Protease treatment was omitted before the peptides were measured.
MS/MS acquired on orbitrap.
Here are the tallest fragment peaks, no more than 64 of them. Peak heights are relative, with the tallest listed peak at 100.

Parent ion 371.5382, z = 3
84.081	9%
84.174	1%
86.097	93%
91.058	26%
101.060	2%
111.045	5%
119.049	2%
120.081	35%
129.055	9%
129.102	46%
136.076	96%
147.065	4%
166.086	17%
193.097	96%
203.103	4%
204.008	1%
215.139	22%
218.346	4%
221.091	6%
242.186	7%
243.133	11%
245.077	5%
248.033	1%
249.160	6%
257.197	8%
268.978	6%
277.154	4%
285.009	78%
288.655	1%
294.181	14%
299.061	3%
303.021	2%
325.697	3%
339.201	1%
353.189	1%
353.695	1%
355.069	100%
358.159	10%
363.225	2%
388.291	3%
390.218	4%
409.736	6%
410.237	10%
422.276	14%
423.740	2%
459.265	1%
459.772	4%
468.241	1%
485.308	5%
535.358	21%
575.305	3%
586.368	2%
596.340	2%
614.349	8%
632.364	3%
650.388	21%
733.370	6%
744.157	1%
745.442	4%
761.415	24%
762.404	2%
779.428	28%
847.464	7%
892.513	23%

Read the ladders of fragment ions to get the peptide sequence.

The precursor appears at m/z 371.5382 with charge 3+; its neutral mass is 1111.593 Da.

y series (read from the C-terminus; start 19.018, water plus a proton):
y1 166.086: +147.068 = F
y2 294.181: +128.095 = K
y3 422.276: +128.095 = K
y4 535.358: +113.082 = L/I
y5 650.388: +115.030 = D
y6 779.428: +129.040 = E
y7 892.513: +113.085 = L/I
Difference between MH+ and the last y ion: 220.09 = tentatively G + Y, order unknown

Combined: (220.09 Da)LEDLKKF. These steps give only the mass of each gap. L is written for L/I.

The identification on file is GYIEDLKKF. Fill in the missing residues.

Gap 220.09 -> GY (220.085)
Peptide mass: 1111.591 Da (calculated).

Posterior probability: 99%
Fragment assignments: 193.097 [a2], 136.076 [imm. Y], 86.097 [imm. L/I], 120.081 [imm. F], 779.428 [y6], 761.415 [y6-H2O], 892.513 [y7], 215.139 [internal IE-CO], 535.358 [y4], 650.388 [y5], 166.086 [y1], 294.181 [y2], 422.276 [y3], 243.133 [internal IE], 358.159 [internal IED], 84.081 [imm. K-NH3], 257.197 [internal KK], 242.186 [internal LK], 221.091 [b2], 245.077 [internal ED], 485.308 [internal DLKK], 390.218 [y6^2+], 277.154 [y2-NH3], 325.697 [y5^2+], 762.404 [y6-NH3]